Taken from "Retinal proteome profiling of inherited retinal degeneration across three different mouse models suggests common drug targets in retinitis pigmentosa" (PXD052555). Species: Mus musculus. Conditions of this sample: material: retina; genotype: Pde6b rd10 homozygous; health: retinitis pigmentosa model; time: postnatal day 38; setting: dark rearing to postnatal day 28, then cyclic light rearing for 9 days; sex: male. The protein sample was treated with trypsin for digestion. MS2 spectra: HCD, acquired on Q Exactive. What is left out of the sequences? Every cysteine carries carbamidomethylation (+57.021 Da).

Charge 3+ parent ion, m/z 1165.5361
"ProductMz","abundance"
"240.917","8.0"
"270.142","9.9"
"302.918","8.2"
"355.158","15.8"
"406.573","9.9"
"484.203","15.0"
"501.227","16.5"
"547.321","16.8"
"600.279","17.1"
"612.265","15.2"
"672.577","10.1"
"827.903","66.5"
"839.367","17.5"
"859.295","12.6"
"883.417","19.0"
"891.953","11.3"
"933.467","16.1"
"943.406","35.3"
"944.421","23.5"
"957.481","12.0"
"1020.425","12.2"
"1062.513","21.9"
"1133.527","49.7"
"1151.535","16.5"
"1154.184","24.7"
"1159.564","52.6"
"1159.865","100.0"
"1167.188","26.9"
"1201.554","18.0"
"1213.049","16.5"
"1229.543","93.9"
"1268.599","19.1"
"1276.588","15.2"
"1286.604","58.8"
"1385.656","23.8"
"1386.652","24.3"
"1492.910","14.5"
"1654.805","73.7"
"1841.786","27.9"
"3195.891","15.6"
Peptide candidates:
#1 EQRGEEVDQSAPEQEQPATVSHEEEQASTIR [0.90]
Modifications: none; Chemical formula: C141H224N44O60; Precursor mass error: +1.0 ppm; Share of listed intensity explained: 66%; Bonds covered: 9 of 30; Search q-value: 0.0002; Neutral mass: 3493.586 Da; Residues the ladder does not order: E1-E5, E6-D8, Q9-A11, P12-Q16, P17-T19, S21-H22, E24-Q26, A27-R31
Peak annotations:
int PEQE	484.203
y5	547.321
b5	600.279
int PEQEQ	612.265
y15^2	827.903
y16-NH3^2	883.417
y8	933.467
b8	943.406
y9	1062.513
y20^2	1133.527
precursor-NH3^3	1159.865
a11	1201.554
b11	1229.543
y11-H2O	1268.599
y23^2	1276.588
y11	1286.604
y12	1385.656
y12+i	1386.652
y15	1654.805